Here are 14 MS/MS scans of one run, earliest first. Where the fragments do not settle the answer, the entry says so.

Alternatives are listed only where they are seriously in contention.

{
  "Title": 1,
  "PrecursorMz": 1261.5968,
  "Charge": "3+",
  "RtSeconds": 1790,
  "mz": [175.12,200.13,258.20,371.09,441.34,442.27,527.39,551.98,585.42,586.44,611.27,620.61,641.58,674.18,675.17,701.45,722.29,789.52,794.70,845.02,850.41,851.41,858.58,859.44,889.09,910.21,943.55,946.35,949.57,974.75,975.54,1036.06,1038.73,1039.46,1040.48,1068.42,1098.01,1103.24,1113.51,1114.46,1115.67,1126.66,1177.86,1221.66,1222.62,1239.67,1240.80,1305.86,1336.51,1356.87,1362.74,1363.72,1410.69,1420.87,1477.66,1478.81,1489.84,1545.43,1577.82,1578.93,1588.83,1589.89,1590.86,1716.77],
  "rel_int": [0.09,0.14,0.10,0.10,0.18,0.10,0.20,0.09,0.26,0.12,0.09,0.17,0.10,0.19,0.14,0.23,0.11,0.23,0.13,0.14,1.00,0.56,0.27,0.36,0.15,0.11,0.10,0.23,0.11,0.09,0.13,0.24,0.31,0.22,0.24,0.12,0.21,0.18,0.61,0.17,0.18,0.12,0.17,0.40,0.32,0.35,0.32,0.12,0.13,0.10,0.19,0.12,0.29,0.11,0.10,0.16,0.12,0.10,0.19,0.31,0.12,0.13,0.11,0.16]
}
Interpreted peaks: 585.42 is y5+, 722.29 is y6+, 1221.66 is y11+, 611.27 is y11++, 1577.82 is y15+, 789.52 is y15++, 889.09 is y17++, 974.75 is y19++, 527.39 is b5+, 859.44 is b8+, 1038.73 is b22++, 1103.24 is b23++, 258.20 is y2-H2O+, 1362.74 is y13-NH3+, 1115.67 is y22-H2O++, 1113.51 is b12-H2O+, 586.44 is y5+ isotope, 1114.46 is b12-H2O+ isotope, 1222.62 is y11+ isotope, 1363.72 is y13-NH3+ isotope
Peptide: NRNAAFGQSGGANSDSNSVGNAQPTSAPSVESHPVLEK as its M+1 isotope
Assignment confidence: 70%
Competing matches: NRNAAFGQSGGANSDSNSVGN[+0.9840]AQPTSAPSVESHPVLEK, probability 10%

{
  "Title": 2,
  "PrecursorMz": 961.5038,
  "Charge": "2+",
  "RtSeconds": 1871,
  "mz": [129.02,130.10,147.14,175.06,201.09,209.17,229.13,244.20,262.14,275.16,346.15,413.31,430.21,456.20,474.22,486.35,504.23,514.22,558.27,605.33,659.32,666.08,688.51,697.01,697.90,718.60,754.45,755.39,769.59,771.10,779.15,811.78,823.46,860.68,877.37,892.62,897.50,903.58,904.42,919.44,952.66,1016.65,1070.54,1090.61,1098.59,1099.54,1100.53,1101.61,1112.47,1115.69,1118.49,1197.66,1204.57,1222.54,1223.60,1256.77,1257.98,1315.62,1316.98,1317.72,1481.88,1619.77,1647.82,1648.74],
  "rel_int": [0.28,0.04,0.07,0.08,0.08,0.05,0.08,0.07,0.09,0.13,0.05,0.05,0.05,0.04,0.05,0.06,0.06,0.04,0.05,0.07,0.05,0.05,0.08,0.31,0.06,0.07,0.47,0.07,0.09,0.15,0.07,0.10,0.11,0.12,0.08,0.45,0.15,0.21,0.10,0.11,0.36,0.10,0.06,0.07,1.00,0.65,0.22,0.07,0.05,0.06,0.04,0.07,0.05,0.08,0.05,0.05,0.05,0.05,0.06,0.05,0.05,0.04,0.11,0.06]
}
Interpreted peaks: 147.14 is y1+, 275.16 is y2+, 346.15 is y3+, 504.23 is y5+, 605.33 is y6+, 1016.65 is y10+, 697.01 is y13++, 754.45 is y14++, 811.78 is y15++, 229.13 is b2+, 1090.61 is b10+, 1647.82 is b16+, 129.02 is y1-H2O+, 486.35 is y5-H2O+, 201.09 is a2+, 1619.77 is a16+, 952.66 is precursor-H2O++, 1648.74 is b16+ isotope
Peptide: DLAN[+0.9840]DGYRAIQVTTGAKK
Assignment confidence: 90%

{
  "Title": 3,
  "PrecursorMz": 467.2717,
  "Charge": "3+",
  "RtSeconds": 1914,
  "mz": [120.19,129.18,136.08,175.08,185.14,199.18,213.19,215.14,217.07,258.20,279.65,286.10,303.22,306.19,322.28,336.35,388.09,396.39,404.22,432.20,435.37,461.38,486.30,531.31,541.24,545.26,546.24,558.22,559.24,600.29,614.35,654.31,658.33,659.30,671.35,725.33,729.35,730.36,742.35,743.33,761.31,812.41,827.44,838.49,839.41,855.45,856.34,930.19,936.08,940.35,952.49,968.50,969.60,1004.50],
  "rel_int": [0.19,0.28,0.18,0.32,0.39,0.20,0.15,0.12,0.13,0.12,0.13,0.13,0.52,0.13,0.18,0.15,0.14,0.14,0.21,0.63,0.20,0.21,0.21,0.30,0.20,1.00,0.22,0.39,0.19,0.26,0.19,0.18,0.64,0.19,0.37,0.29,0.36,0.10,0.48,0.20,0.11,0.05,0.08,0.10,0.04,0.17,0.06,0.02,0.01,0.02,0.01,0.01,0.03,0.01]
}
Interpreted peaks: -
Peptide: no peptide assigned

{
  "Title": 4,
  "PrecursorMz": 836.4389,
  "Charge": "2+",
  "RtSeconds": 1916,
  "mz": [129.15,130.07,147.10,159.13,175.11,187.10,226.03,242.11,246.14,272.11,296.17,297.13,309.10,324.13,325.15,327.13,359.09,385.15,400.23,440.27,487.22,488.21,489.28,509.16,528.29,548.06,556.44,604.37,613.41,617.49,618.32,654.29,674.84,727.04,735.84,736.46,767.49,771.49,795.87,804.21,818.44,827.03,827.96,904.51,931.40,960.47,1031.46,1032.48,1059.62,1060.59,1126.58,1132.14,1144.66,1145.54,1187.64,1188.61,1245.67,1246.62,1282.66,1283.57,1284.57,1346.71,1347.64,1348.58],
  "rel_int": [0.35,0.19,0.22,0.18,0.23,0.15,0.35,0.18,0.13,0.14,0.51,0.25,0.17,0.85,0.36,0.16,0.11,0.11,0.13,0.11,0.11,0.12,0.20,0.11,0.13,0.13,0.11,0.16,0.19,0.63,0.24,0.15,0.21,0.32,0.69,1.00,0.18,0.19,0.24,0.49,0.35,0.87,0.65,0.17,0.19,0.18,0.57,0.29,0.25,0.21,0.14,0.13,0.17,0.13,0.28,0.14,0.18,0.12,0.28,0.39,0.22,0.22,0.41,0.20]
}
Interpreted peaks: 147.10 is y1+, 246.14 is y2+, 489.28 is y4+, 604.37 is y5+, 960.47 is y8+, 1031.46 is y9+, 1144.66 is y10+, 1245.67 is y11+, 735.84 is y13++, 771.49 is y14++, 129.15 is y1-H2O+, 1126.58 is y10-H2O+, 509.16 is b5-H2O+, 827.03 is precursor-H2O++, 1032.48 is y9+ isotope, 1145.54 is y10+ isotope, 1246.62 is y11+ isotope
Peptide: EAPQTLAQEVDRSVK as its M+1 isotope
Assignment confidence: 99%

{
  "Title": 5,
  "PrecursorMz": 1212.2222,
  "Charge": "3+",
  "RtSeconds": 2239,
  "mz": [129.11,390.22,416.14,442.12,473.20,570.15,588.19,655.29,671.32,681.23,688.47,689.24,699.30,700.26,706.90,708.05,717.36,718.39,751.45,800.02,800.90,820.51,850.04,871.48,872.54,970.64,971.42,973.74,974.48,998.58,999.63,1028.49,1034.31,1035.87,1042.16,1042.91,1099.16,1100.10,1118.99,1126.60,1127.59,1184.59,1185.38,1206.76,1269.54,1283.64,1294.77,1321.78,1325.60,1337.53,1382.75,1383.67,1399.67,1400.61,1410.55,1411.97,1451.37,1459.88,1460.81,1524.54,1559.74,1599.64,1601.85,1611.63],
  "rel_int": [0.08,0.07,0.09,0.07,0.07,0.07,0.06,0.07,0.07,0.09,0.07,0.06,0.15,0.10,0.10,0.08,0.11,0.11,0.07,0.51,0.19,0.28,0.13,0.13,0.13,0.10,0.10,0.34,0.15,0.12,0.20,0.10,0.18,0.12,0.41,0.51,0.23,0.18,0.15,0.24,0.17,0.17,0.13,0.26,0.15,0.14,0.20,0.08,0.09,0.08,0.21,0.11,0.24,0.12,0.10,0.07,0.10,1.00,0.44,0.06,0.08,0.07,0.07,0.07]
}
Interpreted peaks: 1028.49 is y10+, 751.45 is y14++, 800.02 is y15++, 970.64 is y18++, 1034.31 is y20++, 1099.16 is y21++, 1184.59 is y23++, 1269.54 is y25++, 1410.55 is y28++, 588.19 is b7+, 717.36 is b8+, 871.48 is b10+, 1459.88 is b30++, 1524.54 is b31++, 129.11 is y1-H2O+, 1294.77 is b27-H2O++, 416.14 is b5+ or y4+, 699.30 is b8-H2O+ or y7-NH3+
Peptide: SGIGTGDEPGPQGLNGEAGPEDPSRETPSQENGPTAK as its M+1 isotope
Assignment confidence: 20%
Competing matches: SGIGTGDEPGPQ[+0.9840]GLNGEAGPEDPSRETPSQENGPTAK, probability 10%; SGIGTGDEPGPQGLN[+0.9840]GEAGPEDPSRETPSQENGPTAK, probability 5%

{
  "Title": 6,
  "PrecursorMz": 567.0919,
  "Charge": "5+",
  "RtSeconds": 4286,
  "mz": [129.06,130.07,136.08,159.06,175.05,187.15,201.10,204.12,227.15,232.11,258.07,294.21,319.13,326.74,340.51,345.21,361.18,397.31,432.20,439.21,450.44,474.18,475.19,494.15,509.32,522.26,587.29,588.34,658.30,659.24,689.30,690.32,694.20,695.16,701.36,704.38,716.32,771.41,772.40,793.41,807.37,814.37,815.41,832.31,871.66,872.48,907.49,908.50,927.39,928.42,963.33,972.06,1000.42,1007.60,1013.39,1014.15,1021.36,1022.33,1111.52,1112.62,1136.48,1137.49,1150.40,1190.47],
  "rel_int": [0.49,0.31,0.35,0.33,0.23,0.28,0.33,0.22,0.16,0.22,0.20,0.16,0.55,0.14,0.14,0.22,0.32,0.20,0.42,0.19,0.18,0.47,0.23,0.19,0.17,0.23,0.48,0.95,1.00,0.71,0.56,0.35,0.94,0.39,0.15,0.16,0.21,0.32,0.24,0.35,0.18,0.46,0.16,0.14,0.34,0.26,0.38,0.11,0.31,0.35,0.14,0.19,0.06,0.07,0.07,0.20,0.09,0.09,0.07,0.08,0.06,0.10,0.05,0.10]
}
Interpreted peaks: 204.12 is y2+, 319.13 is y3+, 432.20 is y4+, 588.34 is y6+, 689.30 is y7+, 345.21 is y7++, 294.21 is b2+, 494.15 is b4+, 793.41 is b6+, 397.31 is b6++, 1007.60 is b8+, 1136.48 is b9+, 814.37 is b13++, 907.49 is b15++, 972.06 is b16++, 1022.33 is b17++, 187.15 is y2-NH3+, 771.41 is y8-NH3+, 1000.42 is y10-H2O+, 1013.39 is b17-H2O++, 129.06 is a1+ or y1-H2O+, 136.08 is Imm-Y, 159.06 is Imm-W
Peptide: RHEAWITLEKAYEDAETVTGVIN[+0.9840]GK
Assignment confidence: 98%

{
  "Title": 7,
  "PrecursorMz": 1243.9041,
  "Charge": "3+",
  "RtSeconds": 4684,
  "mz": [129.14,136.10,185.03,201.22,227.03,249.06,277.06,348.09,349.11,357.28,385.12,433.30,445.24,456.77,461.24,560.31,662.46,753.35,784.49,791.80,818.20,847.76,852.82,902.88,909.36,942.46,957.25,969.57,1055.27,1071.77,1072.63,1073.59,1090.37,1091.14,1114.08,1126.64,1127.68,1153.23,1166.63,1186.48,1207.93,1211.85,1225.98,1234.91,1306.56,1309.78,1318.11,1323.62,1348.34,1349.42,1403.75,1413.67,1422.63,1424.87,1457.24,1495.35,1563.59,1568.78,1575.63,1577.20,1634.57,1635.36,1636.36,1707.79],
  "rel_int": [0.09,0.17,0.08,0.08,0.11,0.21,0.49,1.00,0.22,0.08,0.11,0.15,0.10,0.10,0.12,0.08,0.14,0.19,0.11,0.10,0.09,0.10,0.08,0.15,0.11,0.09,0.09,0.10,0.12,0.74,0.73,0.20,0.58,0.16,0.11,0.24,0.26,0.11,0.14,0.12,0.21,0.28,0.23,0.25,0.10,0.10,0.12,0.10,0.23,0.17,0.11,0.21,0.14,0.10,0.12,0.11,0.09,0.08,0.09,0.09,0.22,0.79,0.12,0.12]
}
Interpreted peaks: 753.35 is y7+, 1575.63 is y14+, 852.82 is y15++, 909.36 is y16++, 1225.98 is y22++, 1634.57 is y29++, 1090.37 is y29+++, 277.06 is b2+, 348.09 is b3+, 461.24 is b4+, 818.20 is b7+, 1403.75 is y25-H2O++, 1577.20 is y28-H2O++, 1707.79 is b15-H2O+, 249.06 is a2+, 433.30 is a4+, 1348.34 is y12+ or y24++, 136.10 is Imm-Y
Peptide: IYALPEMSEEDGYKVADLEVKYGEMDGYSAEAR as its M+1 isotope
Assignment confidence: 90%

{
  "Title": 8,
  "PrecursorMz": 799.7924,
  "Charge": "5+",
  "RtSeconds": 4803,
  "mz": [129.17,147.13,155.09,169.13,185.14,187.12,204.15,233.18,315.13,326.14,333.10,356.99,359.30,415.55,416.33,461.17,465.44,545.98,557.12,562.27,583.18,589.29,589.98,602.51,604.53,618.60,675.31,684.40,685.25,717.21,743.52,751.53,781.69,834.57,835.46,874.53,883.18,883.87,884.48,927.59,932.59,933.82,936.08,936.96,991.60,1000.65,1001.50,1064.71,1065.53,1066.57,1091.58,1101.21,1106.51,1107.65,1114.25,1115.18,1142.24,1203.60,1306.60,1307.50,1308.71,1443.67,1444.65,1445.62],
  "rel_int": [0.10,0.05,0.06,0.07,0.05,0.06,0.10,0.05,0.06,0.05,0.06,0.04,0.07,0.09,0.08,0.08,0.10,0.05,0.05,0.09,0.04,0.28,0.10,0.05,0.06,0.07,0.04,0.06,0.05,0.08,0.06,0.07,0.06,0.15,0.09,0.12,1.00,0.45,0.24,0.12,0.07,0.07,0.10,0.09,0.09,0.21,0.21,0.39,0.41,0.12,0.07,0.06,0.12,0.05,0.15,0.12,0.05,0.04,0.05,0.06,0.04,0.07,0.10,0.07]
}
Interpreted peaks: 147.13 is y1+, 204.15 is y2+, 333.10 is y3+, 461.17 is y5+, 562.27 is y6+, 675.31 is y7+, 883.87 is y17++, 589.98 is y17+++, 717.21 is b5+, 359.30 is b5++, 415.55 is b6++, 465.44 is b7++, 604.53 is b9++, 1306.60 is b10+, 1443.67 is b11+, 936.08 is b15++, 1000.65 is b16++, 1064.71 is b17++, 1114.25 is b18++, 129.17 is y1-H2O+, 187.12 is y2-NH3+, 315.13 is y3-H2O+
Peptide: MRHYEIVFMVHPDQSEQVPGM[+15.9949]IERYTGAITGAEGK as its M+2 isotope
Assignment confidence: 90%
Competing matches: MRHYEIVFMVHPDQSEQVP[+15.9949]GMIERYTGAITGAEGK as its M+2 isotope, probability 10%
The fragments leave the site open.

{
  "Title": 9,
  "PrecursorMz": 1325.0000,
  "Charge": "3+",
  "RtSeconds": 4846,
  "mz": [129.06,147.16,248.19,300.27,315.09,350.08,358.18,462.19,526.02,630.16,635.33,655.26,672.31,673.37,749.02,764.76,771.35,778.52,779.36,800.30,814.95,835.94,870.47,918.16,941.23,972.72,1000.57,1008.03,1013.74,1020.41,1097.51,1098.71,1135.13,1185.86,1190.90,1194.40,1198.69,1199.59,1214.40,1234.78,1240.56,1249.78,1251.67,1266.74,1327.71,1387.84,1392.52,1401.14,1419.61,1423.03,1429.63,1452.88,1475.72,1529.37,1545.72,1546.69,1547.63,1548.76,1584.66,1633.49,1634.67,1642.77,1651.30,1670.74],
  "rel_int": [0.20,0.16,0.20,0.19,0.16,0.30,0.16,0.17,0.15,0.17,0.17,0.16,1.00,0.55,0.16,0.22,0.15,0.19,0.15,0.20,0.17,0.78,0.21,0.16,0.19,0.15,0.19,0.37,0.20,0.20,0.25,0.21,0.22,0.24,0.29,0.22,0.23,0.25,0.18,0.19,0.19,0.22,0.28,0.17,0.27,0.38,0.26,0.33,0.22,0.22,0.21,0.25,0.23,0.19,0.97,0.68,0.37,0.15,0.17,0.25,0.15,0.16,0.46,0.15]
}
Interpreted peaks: 147.16 is y1+, 248.19 is y2+, 462.19 is y4+, 771.35 is y7+, 1013.74 is y9+, 1198.69 is y11+, 1327.71 is y12+, 1529.37 is y27++, 1190.90 is y32+++, 1419.61 is b13+, 1670.74 is b15+, 835.94 is b15++, 941.23 is b17++, 1185.86 is b22++, 1249.78 is b23++, 1387.84 is b25++, 129.06 is y1-H2O+, 1240.56 is b23-H2O++, 672.31 is b7+ or y6+
Peptide: ATTEPDGSRYIEVHNPLSTTEAQFEGQEIVPITLTK as its M+1 isotope
Assignment confidence: 85%

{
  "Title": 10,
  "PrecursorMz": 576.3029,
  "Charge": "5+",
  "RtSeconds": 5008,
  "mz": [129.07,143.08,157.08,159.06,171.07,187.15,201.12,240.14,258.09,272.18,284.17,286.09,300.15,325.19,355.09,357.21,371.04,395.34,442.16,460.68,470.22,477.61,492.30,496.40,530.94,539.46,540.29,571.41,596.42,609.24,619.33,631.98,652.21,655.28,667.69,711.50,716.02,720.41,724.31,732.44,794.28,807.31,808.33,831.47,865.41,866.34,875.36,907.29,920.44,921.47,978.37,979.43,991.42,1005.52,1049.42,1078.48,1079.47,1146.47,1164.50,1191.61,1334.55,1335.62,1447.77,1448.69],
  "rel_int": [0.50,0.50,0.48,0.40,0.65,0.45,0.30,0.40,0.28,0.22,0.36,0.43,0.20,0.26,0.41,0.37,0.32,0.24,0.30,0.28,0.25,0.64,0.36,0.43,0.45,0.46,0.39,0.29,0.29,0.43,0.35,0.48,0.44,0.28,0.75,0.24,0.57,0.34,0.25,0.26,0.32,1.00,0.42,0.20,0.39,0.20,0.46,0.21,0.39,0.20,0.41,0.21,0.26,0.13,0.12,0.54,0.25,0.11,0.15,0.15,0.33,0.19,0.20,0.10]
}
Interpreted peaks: -
Peptide: no confident match

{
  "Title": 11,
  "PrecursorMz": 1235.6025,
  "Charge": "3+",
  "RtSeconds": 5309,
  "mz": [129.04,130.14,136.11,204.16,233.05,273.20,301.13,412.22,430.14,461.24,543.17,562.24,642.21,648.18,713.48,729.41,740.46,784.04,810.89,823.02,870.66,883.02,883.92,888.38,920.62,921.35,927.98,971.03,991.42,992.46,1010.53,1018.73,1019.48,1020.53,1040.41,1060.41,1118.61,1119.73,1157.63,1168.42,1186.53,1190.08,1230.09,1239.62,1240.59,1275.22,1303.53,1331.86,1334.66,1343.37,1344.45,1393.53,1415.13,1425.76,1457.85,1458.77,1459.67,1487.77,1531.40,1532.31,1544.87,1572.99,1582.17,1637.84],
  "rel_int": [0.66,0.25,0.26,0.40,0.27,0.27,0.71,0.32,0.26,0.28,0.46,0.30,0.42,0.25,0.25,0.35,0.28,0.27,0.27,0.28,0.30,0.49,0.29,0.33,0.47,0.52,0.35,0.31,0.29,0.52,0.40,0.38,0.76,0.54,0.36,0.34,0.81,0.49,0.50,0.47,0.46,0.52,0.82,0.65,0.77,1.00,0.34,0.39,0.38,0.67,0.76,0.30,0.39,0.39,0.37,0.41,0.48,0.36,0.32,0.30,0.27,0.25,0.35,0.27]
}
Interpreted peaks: 204.16 is y2+, 461.24 is y5+, 562.24 is y6+, 740.46 is y14++, 883.02 is y17++, 1275.22 is y24++, 1393.53 is y26++, 1458.77 is y27++, 1582.17 is y29++, 1190.08 is y32+++, 301.13 is b2+, 430.14 is b3+, 543.17 is b4+, 642.21 is b5+, 921.35 is b15++, 971.03 is b16++, 129.04 is y1-H2O+, 273.20 is a2+, 991.42 is a8+, 1019.48 is b8+ or b17++, 136.11 is Imm-Y
Peptide: HYEIVFMVHPDQSEQ[+0.9840]VPGMIERYTAAITGAEGK
Assignment confidence: 30%
Competing matches: HYEIVFMVHPDQ[+0.9840]SEQVPGMIERYTAAITGAEGK, probability 25%; HYEIVFMVHPDQSEQVPGMIERYTAAITGAEGK as its M+1 isotope, probability 15%

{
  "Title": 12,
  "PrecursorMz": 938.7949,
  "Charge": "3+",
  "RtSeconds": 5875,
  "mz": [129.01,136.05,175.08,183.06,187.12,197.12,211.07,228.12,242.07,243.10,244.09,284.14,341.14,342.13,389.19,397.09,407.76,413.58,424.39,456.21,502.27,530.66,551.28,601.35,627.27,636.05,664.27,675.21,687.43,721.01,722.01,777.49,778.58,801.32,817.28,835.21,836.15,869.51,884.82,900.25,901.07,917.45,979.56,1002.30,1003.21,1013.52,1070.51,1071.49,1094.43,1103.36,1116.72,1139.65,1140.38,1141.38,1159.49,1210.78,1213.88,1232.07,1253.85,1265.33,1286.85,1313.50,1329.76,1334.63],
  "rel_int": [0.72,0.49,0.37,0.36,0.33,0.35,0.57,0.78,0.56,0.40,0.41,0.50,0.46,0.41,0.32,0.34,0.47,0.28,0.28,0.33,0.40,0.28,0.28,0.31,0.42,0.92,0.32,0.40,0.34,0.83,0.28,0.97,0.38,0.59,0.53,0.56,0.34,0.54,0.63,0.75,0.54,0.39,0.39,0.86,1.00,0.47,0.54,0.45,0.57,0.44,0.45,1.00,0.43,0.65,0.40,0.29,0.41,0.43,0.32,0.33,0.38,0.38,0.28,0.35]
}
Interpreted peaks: 284.14 is y2+, 341.14 is y3+, 601.35 is y5+, 801.32 is y7+, 1141.38 is y10+, 1313.50 is y12+, 1213.88 is y22++, 242.07 is b3+, 389.19 is b4+, 917.45 is b9+, 1334.63 is b25++, 129.01 is y1-H2O+, 900.25 is y8+ or y16++, 1013.52 is y9+ or y18++
Peptide: LGAM[+15.9949]ATIN[+0.9840]QVIDQETAQLVAEEMGHK
Assignment confidence: 40%
Competing matches: LGAM[+15.9949]ATINQ[+0.9840]VIDQETAQLVAEEMGHK, probability 30%; LGAM[+15.9949]ATINQVIDQ[+0.9840]ETAQLVAEEMGHK, probability 5%; LGAM[+15.9949]ATINQVIDQETAQLVAEEMGHK as its M+1 isotope, probability 5%

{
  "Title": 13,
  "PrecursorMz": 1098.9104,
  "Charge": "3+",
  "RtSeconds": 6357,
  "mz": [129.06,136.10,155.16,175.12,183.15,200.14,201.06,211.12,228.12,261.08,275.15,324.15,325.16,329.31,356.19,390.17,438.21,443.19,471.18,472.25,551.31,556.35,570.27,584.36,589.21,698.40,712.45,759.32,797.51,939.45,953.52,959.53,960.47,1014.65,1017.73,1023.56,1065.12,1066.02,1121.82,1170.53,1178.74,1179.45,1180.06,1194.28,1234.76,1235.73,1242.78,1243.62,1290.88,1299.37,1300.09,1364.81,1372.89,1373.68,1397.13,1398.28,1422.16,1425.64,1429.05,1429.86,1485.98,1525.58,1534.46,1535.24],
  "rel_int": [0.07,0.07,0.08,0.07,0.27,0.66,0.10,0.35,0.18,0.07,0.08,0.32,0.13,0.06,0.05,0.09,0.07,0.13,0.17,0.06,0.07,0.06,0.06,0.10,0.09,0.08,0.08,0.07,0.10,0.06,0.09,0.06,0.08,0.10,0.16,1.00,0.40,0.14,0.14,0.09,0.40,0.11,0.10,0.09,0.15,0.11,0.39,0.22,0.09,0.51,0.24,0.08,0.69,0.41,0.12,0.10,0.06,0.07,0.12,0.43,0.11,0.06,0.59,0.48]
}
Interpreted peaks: 275.15 is y3+, 390.17 is y4+, 589.21 is y6+, 759.32 is y8+, 959.53 is y10+, 797.51 is y15++, 1014.65 is y19++, 1065.12 is y20++, 1121.82 is y21++, 1178.74 is y22++, 1242.78 is y23++, 1299.37 is y24++, 1372.89 is y25++, 1429.05 is y26++, 953.52 is y26+++, 1485.98 is y27++, 1534.46 is y28++, 1023.56 is y28+++, 228.12 is b2+, 438.21 is b4+, 551.31 is b5+, 698.40 is b6+, 939.45 is b8+, 129.06 is y1-H2O+, 211.12 is b2-NH3+, 200.14 is a2+ or y2-H2O+, 136.10 is Imm-Y
Peptide: NIPLLFLQNITGFMVGRD[+14.0157]YEAEGIAKDGAK
Assignment confidence: 50%
Competing matches: NIPLLFLQNITGFMVGRDYE[+14.0157]AEGIAKDGAK, probability 20%; NIPLLFLQNITGFMVGR[+14.0157]DYEAEGIAKDGAK, probability 15%
The fragments leave the site open.

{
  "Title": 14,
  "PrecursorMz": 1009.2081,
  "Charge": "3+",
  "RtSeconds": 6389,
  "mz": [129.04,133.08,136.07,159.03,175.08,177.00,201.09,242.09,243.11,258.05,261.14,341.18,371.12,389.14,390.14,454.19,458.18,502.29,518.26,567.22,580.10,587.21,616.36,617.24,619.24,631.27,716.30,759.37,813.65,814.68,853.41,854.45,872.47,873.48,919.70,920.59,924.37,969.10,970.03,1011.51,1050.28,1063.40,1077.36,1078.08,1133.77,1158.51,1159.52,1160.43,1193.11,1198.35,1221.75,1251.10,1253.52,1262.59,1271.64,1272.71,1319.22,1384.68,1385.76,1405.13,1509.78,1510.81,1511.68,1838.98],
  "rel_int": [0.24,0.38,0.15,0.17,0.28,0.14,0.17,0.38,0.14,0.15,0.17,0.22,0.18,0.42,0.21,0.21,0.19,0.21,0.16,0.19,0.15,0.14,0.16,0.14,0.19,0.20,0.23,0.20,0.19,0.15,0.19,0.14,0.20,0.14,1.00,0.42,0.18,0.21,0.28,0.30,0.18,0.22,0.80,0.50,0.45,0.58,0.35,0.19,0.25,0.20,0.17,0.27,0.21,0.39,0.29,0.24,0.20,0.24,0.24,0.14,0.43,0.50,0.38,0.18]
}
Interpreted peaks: 175.08 is y1+, 716.30 is y7+, 853.41 is y8+, 924.37 is y9+, 1011.51 is y10+, 1158.51 is y11+, 1271.64 is y12+, 1384.68 is y13+, 813.65 is y16++, 919.70 is y18++, 969.10 is y19++, 1077.36 is y21++, 1133.77 is y22++, 1262.59 is y24++, 129.04 is b2+, 242.09 is b3+, 389.14 is b4+, 502.29 is b5+, 631.27 is b6+, 759.37 is b7+, 872.47 is b8+, 371.12 is b4-H2O+, 873.48 is b8+ isotope, 1159.52 is y11+ isotope, 1272.71 is y12+ isotope, 1385.76 is y13+ isotope
Peptide: GAIFIEQISEVPDGAILIFSAHGVSQAVR as its M+1 isotope
Assignment confidence: 70%

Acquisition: Proteolysis: trypsin. Instrument = Orbitrap Fusion; fragmentation = HCD. Fragment masses are of low resolution, good to about 0.5 m/z.